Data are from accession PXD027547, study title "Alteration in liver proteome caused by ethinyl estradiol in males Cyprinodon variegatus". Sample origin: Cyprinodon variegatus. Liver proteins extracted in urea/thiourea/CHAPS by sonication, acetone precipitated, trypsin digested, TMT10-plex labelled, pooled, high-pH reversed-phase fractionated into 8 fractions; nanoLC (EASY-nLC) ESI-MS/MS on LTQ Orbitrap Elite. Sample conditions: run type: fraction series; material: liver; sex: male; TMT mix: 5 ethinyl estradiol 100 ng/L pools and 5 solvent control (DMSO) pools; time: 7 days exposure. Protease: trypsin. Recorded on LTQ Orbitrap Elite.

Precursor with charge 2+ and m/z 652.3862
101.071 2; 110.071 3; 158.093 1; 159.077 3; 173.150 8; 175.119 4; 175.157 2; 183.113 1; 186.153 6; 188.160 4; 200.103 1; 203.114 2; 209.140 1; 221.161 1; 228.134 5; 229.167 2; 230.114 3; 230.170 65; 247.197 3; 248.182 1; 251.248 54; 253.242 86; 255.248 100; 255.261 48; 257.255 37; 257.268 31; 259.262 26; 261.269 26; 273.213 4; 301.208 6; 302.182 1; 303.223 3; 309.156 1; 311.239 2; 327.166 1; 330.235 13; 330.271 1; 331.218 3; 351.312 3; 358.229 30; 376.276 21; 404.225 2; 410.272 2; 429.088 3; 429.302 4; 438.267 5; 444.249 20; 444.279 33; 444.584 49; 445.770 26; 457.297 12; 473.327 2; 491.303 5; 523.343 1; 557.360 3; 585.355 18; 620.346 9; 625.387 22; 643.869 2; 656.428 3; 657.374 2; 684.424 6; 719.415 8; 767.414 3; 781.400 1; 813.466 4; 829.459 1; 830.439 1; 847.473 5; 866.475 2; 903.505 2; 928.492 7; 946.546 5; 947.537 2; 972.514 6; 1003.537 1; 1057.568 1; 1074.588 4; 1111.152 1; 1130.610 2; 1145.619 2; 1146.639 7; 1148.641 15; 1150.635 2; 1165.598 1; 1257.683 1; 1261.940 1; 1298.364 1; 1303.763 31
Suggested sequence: [TMT6plex]-QVQVEDK[TMT6plex]
Match confidence: 0.99
Monoisotopic mass: 1302.7549 Da
Bonds covered: 6 of 6
From protein: Cytochrome P450 2K4-like (A0A3Q2DC04)
Protein's organism: Cyprinodon variegatus
Peak assignments: 376.276 y1; 491.303 y2; 620.346 y3; 719.415 y4; 847.473 y5; 946.546 y6; 358.229 b1; 457.297 b2; 585.355 b3; 684.424 b4; 813.466 b5; 928.492 b6; 829.459 y5-H2O; 830.439 y5-NH3; 330.235 a1; 429.302 a2; 557.360 a3; 656.428 a4; 643.869 parent-NH3^2+; 1303.763 parent; 101.071 Imm-Q; 230.170 tag ion